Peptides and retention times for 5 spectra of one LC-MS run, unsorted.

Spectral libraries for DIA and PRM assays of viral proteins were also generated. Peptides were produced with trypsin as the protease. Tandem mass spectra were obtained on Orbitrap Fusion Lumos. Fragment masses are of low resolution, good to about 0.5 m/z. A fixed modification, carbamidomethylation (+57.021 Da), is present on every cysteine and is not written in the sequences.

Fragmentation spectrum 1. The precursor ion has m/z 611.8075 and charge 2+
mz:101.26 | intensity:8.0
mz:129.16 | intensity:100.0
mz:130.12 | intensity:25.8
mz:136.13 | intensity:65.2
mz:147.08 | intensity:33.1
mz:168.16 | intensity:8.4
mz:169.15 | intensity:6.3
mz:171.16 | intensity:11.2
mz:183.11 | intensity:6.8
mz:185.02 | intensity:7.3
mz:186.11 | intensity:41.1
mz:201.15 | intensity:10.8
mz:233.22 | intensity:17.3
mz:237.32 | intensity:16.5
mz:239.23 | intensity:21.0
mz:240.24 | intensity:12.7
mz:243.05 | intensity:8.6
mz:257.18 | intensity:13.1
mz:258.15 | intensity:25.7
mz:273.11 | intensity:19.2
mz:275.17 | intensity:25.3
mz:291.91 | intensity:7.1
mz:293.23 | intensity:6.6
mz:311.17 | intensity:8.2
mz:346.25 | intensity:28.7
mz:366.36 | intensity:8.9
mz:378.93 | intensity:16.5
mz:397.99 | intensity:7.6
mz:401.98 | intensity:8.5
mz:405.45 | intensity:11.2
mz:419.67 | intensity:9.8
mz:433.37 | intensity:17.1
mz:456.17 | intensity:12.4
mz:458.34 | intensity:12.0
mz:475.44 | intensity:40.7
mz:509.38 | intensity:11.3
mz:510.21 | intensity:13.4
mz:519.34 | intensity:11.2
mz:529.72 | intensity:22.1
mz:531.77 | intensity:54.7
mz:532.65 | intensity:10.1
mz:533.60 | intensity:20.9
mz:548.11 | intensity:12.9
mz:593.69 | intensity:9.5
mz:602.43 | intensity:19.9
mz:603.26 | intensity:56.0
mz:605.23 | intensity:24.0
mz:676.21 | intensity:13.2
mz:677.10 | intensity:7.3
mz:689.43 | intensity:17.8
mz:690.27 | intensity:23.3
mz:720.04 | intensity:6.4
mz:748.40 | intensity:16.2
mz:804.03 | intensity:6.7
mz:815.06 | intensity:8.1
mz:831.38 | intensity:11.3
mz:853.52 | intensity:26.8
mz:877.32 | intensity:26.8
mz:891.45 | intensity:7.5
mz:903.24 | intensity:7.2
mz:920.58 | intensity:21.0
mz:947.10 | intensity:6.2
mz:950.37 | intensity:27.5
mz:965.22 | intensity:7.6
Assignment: KGSPYGSAEAQK
Conf.: 99%
Interpreted peaks:
mz:101.26 | intensity:8.0 | label:a1+
mz:129.16 | intensity:100.0 | label:y1-H2O+
mz:130.12 | intensity:25.8 | label:none
mz:136.13 | intensity:65.2 | label:immonium Y
mz:147.08 | intensity:33.1 | label:y1+
mz:168.16 | intensity:8.4 | label:b2-H2O+
mz:169.15 | intensity:6.3 | label:none
mz:171.16 | intensity:11.2 | label:none
mz:183.11 | intensity:6.8 | label:none
mz:185.02 | intensity:7.3 | label:none
mz:186.11 | intensity:41.1 | label:b2+
mz:201.15 | intensity:10.8 | label:none
mz:233.22 | intensity:17.3 | label:none
mz:237.32 | intensity:16.5 | label:none
mz:239.23 | intensity:21.0 | label:none
mz:240.24 | intensity:12.7 | label:none
mz:243.05 | intensity:8.6 | label:none
mz:257.18 | intensity:13.1 | label:y2-H2O+
mz:258.15 | intensity:25.7 | label:y2-NH3+
mz:273.11 | intensity:19.2 | label:b3+
mz:275.17 | intensity:25.3 | label:y2+
mz:291.91 | intensity:7.1 | label:none
mz:293.23 | intensity:6.6 | label:none
mz:311.17 | intensity:8.2 | label:none
mz:346.25 | intensity:28.7 | label:y3+
mz:366.36 | intensity:8.9 | label:none
mz:378.93 | intensity:16.5 | label:none
mz:397.99 | intensity:7.6 | label:none
mz:401.98 | intensity:8.5 | label:none
mz:405.45 | intensity:11.2 | label:none
mz:419.67 | intensity:9.8 | label:none
mz:433.37 | intensity:17.1 | label:none
mz:456.17 | intensity:12.4 | label:none
mz:458.34 | intensity:12.0 | label:none
mz:475.44 | intensity:40.7 | label:y4+
mz:509.38 | intensity:11.3 | label:none
mz:510.21 | intensity:13.4 | label:none
mz:519.34 | intensity:11.2 | label:y10++
mz:529.72 | intensity:22.1 | label:none
mz:531.77 | intensity:54.7 | label:none
mz:532.65 | intensity:10.1 | label:none
mz:533.60 | intensity:20.9 | label:none
mz:548.11 | intensity:12.9 | label:none
mz:593.69 | intensity:9.5 | label:none
mz:602.43 | intensity:19.9 | label:none
mz:603.26 | intensity:56.0 | label:precursor-H2O++
mz:605.23 | intensity:24.0 | label:none
mz:676.21 | intensity:13.2 | label:none
mz:677.10 | intensity:7.3 | label:none
mz:689.43 | intensity:17.8 | label:none
mz:690.27 | intensity:23.3 | label:y7+
mz:720.04 | intensity:6.4 | label:none
mz:748.40 | intensity:16.2 | label:b8+
mz:804.03 | intensity:6.7 | label:none
mz:815.06 | intensity:8.1 | label:none
mz:831.38 | intensity:11.3 | label:none
mz:853.52 | intensity:26.8 | label:y8+
mz:877.32 | intensity:26.8 | label:b9+
mz:891.45 | intensity:7.5 | label:none
mz:903.24 | intensity:7.2 | label:none
mz:920.58 | intensity:21.0 | label:none
mz:947.10 | intensity:6.2 | label:none
mz:950.37 | intensity:27.5 | label:y9+
mz:965.22 | intensity:7.6 | label:none
RT: 2.7 min

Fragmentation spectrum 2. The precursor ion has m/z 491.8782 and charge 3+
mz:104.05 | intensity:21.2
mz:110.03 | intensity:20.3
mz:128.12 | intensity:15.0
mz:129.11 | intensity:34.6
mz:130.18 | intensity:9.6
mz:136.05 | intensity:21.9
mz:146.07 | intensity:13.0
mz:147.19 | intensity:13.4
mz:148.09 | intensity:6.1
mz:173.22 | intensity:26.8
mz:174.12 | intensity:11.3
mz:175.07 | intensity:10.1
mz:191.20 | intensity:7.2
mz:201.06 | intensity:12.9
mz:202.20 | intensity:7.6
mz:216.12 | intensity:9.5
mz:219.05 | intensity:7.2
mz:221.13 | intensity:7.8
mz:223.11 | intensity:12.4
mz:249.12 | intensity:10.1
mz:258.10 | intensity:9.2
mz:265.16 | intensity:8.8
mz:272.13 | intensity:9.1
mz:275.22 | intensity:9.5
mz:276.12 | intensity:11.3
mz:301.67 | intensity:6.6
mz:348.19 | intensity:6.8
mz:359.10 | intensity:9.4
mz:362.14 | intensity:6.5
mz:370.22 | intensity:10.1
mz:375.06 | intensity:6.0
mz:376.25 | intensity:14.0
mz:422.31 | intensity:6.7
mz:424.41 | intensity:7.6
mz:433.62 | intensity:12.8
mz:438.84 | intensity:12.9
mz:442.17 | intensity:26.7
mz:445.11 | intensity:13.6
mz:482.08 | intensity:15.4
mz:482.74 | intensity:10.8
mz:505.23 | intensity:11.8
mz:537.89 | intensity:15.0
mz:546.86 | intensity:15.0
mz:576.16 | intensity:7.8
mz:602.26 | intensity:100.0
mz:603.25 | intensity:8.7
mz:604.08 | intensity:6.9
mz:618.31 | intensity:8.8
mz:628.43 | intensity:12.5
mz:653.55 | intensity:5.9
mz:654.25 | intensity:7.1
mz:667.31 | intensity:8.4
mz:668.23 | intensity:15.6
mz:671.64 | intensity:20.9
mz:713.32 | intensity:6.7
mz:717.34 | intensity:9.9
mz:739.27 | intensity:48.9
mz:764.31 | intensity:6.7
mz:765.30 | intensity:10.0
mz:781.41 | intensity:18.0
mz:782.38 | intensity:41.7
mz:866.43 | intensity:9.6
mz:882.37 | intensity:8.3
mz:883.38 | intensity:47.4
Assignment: MSYESHHPESGGR
Conf.: 99%
Interpreted peaks:
mz:104.05 | intensity:21.2 | label:immonium M
mz:110.03 | intensity:20.3 | label:immonium H
mz:128.12 | intensity:15.0 | label:none
mz:129.11 | intensity:34.6 | label:none
mz:130.18 | intensity:9.6 | label:none
mz:136.05 | intensity:21.9 | label:immonium Y
mz:146.07 | intensity:13.0 | label:none
mz:147.19 | intensity:13.4 | label:none
mz:148.09 | intensity:6.1 | label:none
mz:173.22 | intensity:26.8 | label:none
mz:174.12 | intensity:11.3 | label:none
mz:175.07 | intensity:10.1 | label:none
mz:191.20 | intensity:7.2 | label:a2+
mz:201.06 | intensity:12.9 | label:b2-H2O+
mz:202.20 | intensity:7.6 | label:none
mz:216.12 | intensity:9.5 | label:none
mz:219.05 | intensity:7.2 | label:b2+
mz:221.13 | intensity:7.8 | label:none
mz:223.11 | intensity:12.4 | label:none
mz:249.12 | intensity:10.1 | label:none
mz:258.10 | intensity:9.2 | label:none
mz:265.16 | intensity:8.8 | label:none
mz:272.13 | intensity:9.1 | label:y3-NH3+
mz:275.22 | intensity:9.5 | label:none
mz:276.12 | intensity:11.3 | label:none
mz:301.67 | intensity:6.6 | label:y6++
mz:348.19 | intensity:6.8 | label:none
mz:359.10 | intensity:9.4 | label:none
mz:362.14 | intensity:6.5 | label:none
mz:370.22 | intensity:10.1 | label:y7++
mz:375.06 | intensity:6.0 | label:none
mz:376.25 | intensity:14.0 | label:y4+
mz:422.31 | intensity:6.7 | label:none
mz:424.41 | intensity:7.6 | label:none
mz:433.62 | intensity:12.8 | label:none
mz:438.84 | intensity:12.9 | label:y8++
mz:442.17 | intensity:26.7 | label:none
mz:445.11 | intensity:13.6 | label:none
mz:482.08 | intensity:15.4 | label:y9++
mz:482.74 | intensity:10.8 | label:none
mz:505.23 | intensity:11.8 | label:y5+
mz:537.89 | intensity:15.0 | label:none
mz:546.86 | intensity:15.0 | label:y10++
mz:576.16 | intensity:7.8 | label:none
mz:602.26 | intensity:100.0 | label:y6+
mz:603.25 | intensity:8.7 | label:y6+ isotope
mz:604.08 | intensity:6.9 | label:none
mz:618.31 | intensity:8.8 | label:none
mz:628.43 | intensity:12.5 | label:y11++
mz:653.55 | intensity:5.9 | label:none
mz:654.25 | intensity:7.1 | label:none
mz:667.31 | intensity:8.4 | label:none
mz:668.23 | intensity:15.6 | label:none
mz:671.64 | intensity:20.9 | label:y12++
mz:713.32 | intensity:6.7 | label:none
mz:717.34 | intensity:9.9 | label:none
mz:739.27 | intensity:48.9 | label:y7+
mz:764.31 | intensity:6.7 | label:none
mz:765.30 | intensity:10.0 | label:none
mz:781.41 | intensity:18.0 | label:none
mz:782.38 | intensity:41.7 | label:none
mz:866.43 | intensity:9.6 | label:none
mz:882.37 | intensity:8.3 | label:none
mz:883.38 | intensity:47.4 | label:none
RT: 2.8 min

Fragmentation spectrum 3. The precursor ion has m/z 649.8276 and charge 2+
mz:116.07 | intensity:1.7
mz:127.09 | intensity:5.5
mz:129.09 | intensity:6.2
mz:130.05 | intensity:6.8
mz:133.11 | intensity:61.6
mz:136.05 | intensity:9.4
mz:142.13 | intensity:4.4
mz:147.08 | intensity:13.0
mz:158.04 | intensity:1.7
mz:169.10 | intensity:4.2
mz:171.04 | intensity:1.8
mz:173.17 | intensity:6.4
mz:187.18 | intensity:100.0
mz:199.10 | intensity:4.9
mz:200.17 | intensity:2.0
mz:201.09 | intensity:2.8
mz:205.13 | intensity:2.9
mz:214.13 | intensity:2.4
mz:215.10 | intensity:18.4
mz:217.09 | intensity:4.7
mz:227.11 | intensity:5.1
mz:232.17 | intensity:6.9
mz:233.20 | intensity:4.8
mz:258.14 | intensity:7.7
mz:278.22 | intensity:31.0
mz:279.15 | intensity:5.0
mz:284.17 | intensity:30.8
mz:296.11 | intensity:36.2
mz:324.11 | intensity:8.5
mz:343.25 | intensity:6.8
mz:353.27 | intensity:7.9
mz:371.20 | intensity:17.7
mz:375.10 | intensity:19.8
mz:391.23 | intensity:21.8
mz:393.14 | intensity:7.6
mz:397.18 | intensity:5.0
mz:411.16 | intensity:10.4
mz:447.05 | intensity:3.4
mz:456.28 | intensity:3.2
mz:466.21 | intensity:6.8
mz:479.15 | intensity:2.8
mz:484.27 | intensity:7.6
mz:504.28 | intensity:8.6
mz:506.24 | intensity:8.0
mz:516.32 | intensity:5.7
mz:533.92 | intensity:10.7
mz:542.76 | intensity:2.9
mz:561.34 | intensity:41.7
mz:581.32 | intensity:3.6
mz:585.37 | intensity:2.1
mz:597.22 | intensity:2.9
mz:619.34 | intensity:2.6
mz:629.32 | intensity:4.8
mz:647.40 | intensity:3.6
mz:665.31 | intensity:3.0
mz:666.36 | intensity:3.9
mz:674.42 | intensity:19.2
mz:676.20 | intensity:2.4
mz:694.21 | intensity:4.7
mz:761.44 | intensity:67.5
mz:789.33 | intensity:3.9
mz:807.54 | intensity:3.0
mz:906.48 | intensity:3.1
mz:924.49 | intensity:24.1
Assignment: DVCYSIGLIMK
Conf.: 99%
Interpreted peaks:
mz:116.07 | intensity:1.7 | label:none
mz:127.09 | intensity:5.5 | label:none
mz:129.09 | intensity:6.2 | label:y1-H2O+
mz:130.05 | intensity:6.8 | label:y1-NH3+
mz:133.11 | intensity:61.6 | label:none
mz:136.05 | intensity:9.4 | label:immonium Y
mz:142.13 | intensity:4.4 | label:none
mz:147.08 | intensity:13.0 | label:y1+
mz:158.04 | intensity:1.7 | label:none
mz:169.10 | intensity:4.2 | label:none
mz:171.04 | intensity:1.8 | label:none
mz:173.17 | intensity:6.4 | label:none
mz:187.18 | intensity:100.0 | label:a2+
mz:199.10 | intensity:4.9 | label:none
mz:200.17 | intensity:2.0 | label:none
mz:201.09 | intensity:2.8 | label:none
mz:205.13 | intensity:2.9 | label:none
mz:214.13 | intensity:2.4 | label:none
mz:215.10 | intensity:18.4 | label:b2+
mz:217.09 | intensity:4.7 | label:none
mz:227.11 | intensity:5.1 | label:none
mz:232.17 | intensity:6.9 | label:none
mz:233.20 | intensity:4.8 | label:none
mz:258.14 | intensity:7.7 | label:none
mz:278.22 | intensity:31.0 | label:y2+
mz:279.15 | intensity:5.0 | label:none
mz:284.17 | intensity:30.8 | label:none
mz:296.11 | intensity:36.2 | label:none
mz:324.11 | intensity:8.5 | label:none
mz:343.25 | intensity:6.8 | label:none
mz:353.27 | intensity:7.9 | label:none
mz:371.20 | intensity:17.7 | label:none
mz:375.10 | intensity:19.8 | label:b3+
mz:391.23 | intensity:21.8 | label:y3+
mz:393.14 | intensity:7.6 | label:none
mz:397.18 | intensity:5.0 | label:none
mz:411.16 | intensity:10.4 | label:none
mz:447.05 | intensity:3.4 | label:none
mz:456.28 | intensity:3.2 | label:none
mz:466.21 | intensity:6.8 | label:none
mz:479.15 | intensity:2.8 | label:none
mz:484.27 | intensity:7.6 | label:none
mz:504.28 | intensity:8.6 | label:y4+
mz:506.24 | intensity:8.0 | label:none
mz:516.32 | intensity:5.7 | label:none
mz:533.92 | intensity:10.7 | label:y9-H2O++
mz:542.76 | intensity:2.9 | label:y9++
mz:561.34 | intensity:41.7 | label:y5+
mz:581.32 | intensity:3.6 | label:none
mz:585.37 | intensity:2.1 | label:none
mz:597.22 | intensity:2.9 | label:a5+
mz:619.34 | intensity:2.6 | label:none
mz:629.32 | intensity:4.8 | label:none
mz:647.40 | intensity:3.6 | label:none
mz:665.31 | intensity:3.0 | label:none
mz:666.36 | intensity:3.9 | label:none
mz:674.42 | intensity:19.2 | label:y6+
mz:676.20 | intensity:2.4 | label:none
mz:694.21 | intensity:4.7 | label:none
mz:761.44 | intensity:67.5 | label:y7+
mz:789.33 | intensity:3.9 | label:none
mz:807.54 | intensity:3.0 | label:none
mz:906.48 | intensity:3.1 | label:y8-H2O+
mz:924.49 | intensity:24.1 | label:y8+
RT: 14.2 min

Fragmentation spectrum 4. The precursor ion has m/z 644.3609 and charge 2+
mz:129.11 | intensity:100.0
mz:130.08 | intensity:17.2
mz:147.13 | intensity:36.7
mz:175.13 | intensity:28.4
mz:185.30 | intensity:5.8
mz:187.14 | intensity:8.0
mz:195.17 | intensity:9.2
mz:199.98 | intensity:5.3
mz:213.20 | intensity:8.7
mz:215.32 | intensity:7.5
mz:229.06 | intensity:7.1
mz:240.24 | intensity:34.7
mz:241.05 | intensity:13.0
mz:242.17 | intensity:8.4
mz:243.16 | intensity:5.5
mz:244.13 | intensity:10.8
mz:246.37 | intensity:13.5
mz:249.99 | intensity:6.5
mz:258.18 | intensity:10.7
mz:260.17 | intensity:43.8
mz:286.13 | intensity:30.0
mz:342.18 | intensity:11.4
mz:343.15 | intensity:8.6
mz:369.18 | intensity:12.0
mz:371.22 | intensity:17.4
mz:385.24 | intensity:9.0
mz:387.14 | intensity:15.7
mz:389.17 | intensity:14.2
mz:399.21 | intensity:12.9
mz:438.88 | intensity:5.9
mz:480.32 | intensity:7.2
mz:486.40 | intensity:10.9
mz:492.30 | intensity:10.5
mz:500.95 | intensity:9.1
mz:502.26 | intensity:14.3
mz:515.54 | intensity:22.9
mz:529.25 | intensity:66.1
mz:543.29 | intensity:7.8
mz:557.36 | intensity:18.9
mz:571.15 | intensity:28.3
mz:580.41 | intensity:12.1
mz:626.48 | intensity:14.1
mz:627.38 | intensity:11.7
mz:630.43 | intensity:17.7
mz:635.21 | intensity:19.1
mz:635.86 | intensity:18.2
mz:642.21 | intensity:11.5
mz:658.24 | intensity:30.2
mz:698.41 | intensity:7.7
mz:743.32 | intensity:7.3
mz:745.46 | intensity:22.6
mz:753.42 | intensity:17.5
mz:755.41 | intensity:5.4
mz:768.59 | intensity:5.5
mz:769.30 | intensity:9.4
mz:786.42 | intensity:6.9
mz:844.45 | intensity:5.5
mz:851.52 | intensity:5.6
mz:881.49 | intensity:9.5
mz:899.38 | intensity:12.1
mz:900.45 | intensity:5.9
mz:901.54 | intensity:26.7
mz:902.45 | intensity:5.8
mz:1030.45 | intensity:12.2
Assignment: KEEGVDKLELK
Conf.: 99%
Interpreted peaks:
mz:129.11 | intensity:100.0 | label:y1-H2O+
mz:130.08 | intensity:17.2 | label:none
mz:147.13 | intensity:36.7 | label:y1+
mz:175.13 | intensity:28.4 | label:none
mz:185.30 | intensity:5.8 | label:none
mz:187.14 | intensity:8.0 | label:none
mz:195.17 | intensity:9.2 | label:none
mz:199.98 | intensity:5.3 | label:none
mz:213.20 | intensity:8.7 | label:none
mz:215.32 | intensity:7.5 | label:none
mz:229.06 | intensity:7.1 | label:none
mz:240.24 | intensity:34.7 | label:b2-H2O+
mz:241.05 | intensity:13.0 | label:none
mz:242.17 | intensity:8.4 | label:none
mz:243.16 | intensity:5.5 | label:none
mz:244.13 | intensity:10.8 | label:none
mz:246.37 | intensity:13.5 | label:none
mz:249.99 | intensity:6.5 | label:none
mz:258.18 | intensity:10.7 | label:b2+
mz:260.17 | intensity:43.8 | label:y2+
mz:286.13 | intensity:30.0 | label:none
mz:342.18 | intensity:11.4 | label:none
mz:343.15 | intensity:8.6 | label:none
mz:369.18 | intensity:12.0 | label:b3-H2O+
mz:371.22 | intensity:17.4 | label:y3-H2O+
mz:385.24 | intensity:9.0 | label:none
mz:387.14 | intensity:15.7 | label:b3+
mz:389.17 | intensity:14.2 | label:y3+
mz:399.21 | intensity:12.9 | label:none
mz:438.88 | intensity:5.9 | label:none
mz:480.32 | intensity:7.2 | label:none
mz:486.40 | intensity:10.9 | label:none
mz:492.30 | intensity:10.5 | label:none
mz:500.95 | intensity:9.1 | label:none
mz:502.26 | intensity:14.3 | label:y4+
mz:515.54 | intensity:22.9 | label:none
mz:529.25 | intensity:66.1 | label:none
mz:543.29 | intensity:7.8 | label:b5+
mz:557.36 | intensity:18.9 | label:none
mz:571.15 | intensity:28.3 | label:none
mz:580.41 | intensity:12.1 | label:y10++
mz:626.48 | intensity:14.1 | label:none
mz:627.38 | intensity:11.7 | label:none
mz:630.43 | intensity:17.7 | label:y5+
mz:635.21 | intensity:19.1 | label:precursor-H2O++
mz:635.86 | intensity:18.2 | label:none
mz:642.21 | intensity:11.5 | label:none
mz:658.24 | intensity:30.2 | label:b6+
mz:698.41 | intensity:7.7 | label:none
mz:743.32 | intensity:7.3 | label:none
mz:745.46 | intensity:22.6 | label:y6+
mz:753.42 | intensity:17.5 | label:none
mz:755.41 | intensity:5.4 | label:none
mz:768.59 | intensity:5.5 | label:none
mz:769.30 | intensity:9.4 | label:b7-NH3+
mz:786.42 | intensity:6.9 | label:b7+
mz:844.45 | intensity:5.5 | label:y7+
mz:851.52 | intensity:5.6 | label:none
mz:881.49 | intensity:9.5 | label:b8-H2O+
mz:899.38 | intensity:12.1 | label:b8+
mz:900.45 | intensity:5.9 | label:b8+ isotope
mz:901.54 | intensity:26.7 | label:y8+
mz:902.45 | intensity:5.8 | label:y8+ isotope
mz:1030.45 | intensity:12.2 | label:y9+
RT: 5.2 min

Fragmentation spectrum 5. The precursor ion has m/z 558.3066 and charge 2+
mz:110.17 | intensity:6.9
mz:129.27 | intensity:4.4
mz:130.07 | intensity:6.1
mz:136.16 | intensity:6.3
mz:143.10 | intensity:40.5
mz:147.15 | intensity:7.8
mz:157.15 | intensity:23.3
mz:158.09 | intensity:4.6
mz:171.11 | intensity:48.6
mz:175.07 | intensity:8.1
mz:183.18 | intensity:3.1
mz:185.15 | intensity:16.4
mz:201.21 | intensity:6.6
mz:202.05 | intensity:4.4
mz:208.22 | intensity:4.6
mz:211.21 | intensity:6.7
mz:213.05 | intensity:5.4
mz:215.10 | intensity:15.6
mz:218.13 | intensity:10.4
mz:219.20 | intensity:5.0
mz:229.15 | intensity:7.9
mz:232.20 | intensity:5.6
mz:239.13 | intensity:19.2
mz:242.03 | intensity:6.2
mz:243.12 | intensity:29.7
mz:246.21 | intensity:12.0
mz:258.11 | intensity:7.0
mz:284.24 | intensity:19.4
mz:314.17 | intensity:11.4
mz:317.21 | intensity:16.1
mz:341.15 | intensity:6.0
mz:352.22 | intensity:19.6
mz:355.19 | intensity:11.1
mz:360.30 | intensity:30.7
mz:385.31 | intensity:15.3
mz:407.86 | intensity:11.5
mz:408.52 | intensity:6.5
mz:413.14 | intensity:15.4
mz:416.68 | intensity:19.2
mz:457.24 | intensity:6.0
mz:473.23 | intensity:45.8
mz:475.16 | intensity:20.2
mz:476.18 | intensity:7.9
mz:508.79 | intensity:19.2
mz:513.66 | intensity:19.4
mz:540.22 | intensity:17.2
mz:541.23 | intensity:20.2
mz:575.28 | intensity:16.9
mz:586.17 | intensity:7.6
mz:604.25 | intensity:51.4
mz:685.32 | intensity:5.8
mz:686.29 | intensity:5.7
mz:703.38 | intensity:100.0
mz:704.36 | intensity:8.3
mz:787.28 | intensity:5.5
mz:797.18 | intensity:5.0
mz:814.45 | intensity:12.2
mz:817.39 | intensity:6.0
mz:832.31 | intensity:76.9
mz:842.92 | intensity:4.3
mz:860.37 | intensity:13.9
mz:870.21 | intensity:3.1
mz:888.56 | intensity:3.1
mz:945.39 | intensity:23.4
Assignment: VALEVEDGRK
Conf.: 99%
Interpreted peaks:
mz:110.17 | intensity:6.9 | label:none
mz:129.27 | intensity:4.4 | label:none
mz:130.07 | intensity:6.1 | label:y1-NH3+
mz:136.16 | intensity:6.3 | label:none
mz:143.10 | intensity:40.5 | label:a2+
mz:147.15 | intensity:7.8 | label:y1+
mz:157.15 | intensity:23.3 | label:none
mz:158.09 | intensity:4.6 | label:none
mz:171.11 | intensity:48.6 | label:b2+
mz:175.07 | intensity:8.1 | label:none
mz:183.18 | intensity:3.1 | label:none
mz:185.15 | intensity:16.4 | label:none
mz:201.21 | intensity:6.6 | label:none
mz:202.05 | intensity:4.4 | label:none
mz:208.22 | intensity:4.6 | label:none
mz:211.21 | intensity:6.7 | label:none
mz:213.05 | intensity:5.4 | label:none
mz:215.10 | intensity:15.6 | label:none
mz:218.13 | intensity:10.4 | label:none
mz:219.20 | intensity:5.0 | label:none
mz:229.15 | intensity:7.9 | label:none
mz:232.20 | intensity:5.6 | label:none
mz:239.13 | intensity:19.2 | label:none
mz:242.03 | intensity:6.2 | label:none
mz:243.12 | intensity:29.7 | label:none
mz:246.21 | intensity:12.0 | label:none
mz:258.11 | intensity:7.0 | label:none
mz:284.24 | intensity:19.4 | label:b3+
mz:314.17 | intensity:11.4 | label:none
mz:317.21 | intensity:16.1 | label:none
mz:341.15 | intensity:6.0 | label:none
mz:352.22 | intensity:19.6 | label:y6++
mz:355.19 | intensity:11.1 | label:none
mz:360.30 | intensity:30.7 | label:y3+
mz:385.31 | intensity:15.3 | label:a4+
mz:407.86 | intensity:11.5 | label:none
mz:408.52 | intensity:6.5 | label:none
mz:413.14 | intensity:15.4 | label:b4+
mz:416.68 | intensity:19.2 | label:y7++
mz:457.24 | intensity:6.0 | label:y4-H2O+
mz:473.23 | intensity:45.8 | label:y8++
mz:475.16 | intensity:20.2 | label:y4+
mz:476.18 | intensity:7.9 | label:y4+ isotope
mz:508.79 | intensity:19.2 | label:y9++
mz:513.66 | intensity:19.4 | label:none
mz:540.22 | intensity:17.2 | label:none
mz:541.23 | intensity:20.2 | label:none
mz:575.28 | intensity:16.9 | label:none
mz:586.17 | intensity:7.6 | label:y5-H2O+
mz:604.25 | intensity:51.4 | label:y5+
mz:685.32 | intensity:5.8 | label:y6-H2O+
mz:686.29 | intensity:5.7 | label:none
mz:703.38 | intensity:100.0 | label:y6+
mz:704.36 | intensity:8.3 | label:y6+ isotope
mz:787.28 | intensity:5.5 | label:none
mz:797.18 | intensity:5.0 | label:none
mz:814.45 | intensity:12.2 | label:none
mz:817.39 | intensity:6.0 | label:none
mz:832.31 | intensity:76.9 | label:y7+
mz:842.92 | intensity:4.3 | label:none
mz:860.37 | intensity:13.9 | label:none
mz:870.21 | intensity:3.1 | label:none
mz:888.56 | intensity:3.1 | label:none
mz:945.39 | intensity:23.4 | label:y8+
RT: 5.0 min